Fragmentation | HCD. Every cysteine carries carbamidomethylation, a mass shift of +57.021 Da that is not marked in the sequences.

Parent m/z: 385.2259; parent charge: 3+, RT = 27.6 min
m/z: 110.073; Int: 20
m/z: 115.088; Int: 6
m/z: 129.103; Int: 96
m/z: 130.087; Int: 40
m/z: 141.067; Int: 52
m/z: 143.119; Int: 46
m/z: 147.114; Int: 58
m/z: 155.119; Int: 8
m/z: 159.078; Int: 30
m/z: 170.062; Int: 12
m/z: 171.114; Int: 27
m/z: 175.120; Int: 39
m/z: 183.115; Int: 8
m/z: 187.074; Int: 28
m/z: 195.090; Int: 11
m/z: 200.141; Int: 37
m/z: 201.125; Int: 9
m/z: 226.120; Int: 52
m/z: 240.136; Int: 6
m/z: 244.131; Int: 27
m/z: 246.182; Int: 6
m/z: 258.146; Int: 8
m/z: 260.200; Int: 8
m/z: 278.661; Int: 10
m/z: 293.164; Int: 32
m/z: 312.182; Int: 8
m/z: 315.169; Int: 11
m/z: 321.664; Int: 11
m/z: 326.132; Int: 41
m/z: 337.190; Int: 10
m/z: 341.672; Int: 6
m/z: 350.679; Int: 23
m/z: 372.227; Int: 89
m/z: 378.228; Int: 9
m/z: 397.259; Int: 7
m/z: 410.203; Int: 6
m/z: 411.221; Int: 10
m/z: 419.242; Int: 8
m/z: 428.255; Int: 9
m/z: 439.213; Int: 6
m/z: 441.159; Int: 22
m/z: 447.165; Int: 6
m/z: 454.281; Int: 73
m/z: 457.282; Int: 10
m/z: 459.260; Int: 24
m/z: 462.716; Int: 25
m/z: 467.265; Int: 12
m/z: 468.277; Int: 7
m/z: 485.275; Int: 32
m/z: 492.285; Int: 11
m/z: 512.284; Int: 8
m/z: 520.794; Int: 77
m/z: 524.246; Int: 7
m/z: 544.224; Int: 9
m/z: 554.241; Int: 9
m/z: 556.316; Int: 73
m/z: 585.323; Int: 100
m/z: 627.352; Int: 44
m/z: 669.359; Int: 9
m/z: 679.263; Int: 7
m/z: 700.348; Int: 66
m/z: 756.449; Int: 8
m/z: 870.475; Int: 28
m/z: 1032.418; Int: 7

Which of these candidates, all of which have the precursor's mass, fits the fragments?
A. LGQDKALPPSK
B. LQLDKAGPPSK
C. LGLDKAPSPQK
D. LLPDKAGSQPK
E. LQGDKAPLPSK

Which one? C, LGLDKAPSPQK.

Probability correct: 0.99
Ion assignments: {"129.103": "y1-H2O", "372.227": "y3", "520.794": "y10(2+)", "556.316": "y5", "147.114": "y1", "143.119": "a2", "627.352": "y6", "130.087": "y1-NH3", "870.475": "y8", "171.114": "b2", "459.260": "y4", "492.285": "y9(2+)", "315.169": "DKA internal", "278.661": "y5(2+)", "378.228": "y7(2+)", "428.255": "LDKA internal", "258.146": "y2-NH3", "512.284": "y10-NH3(2+)"}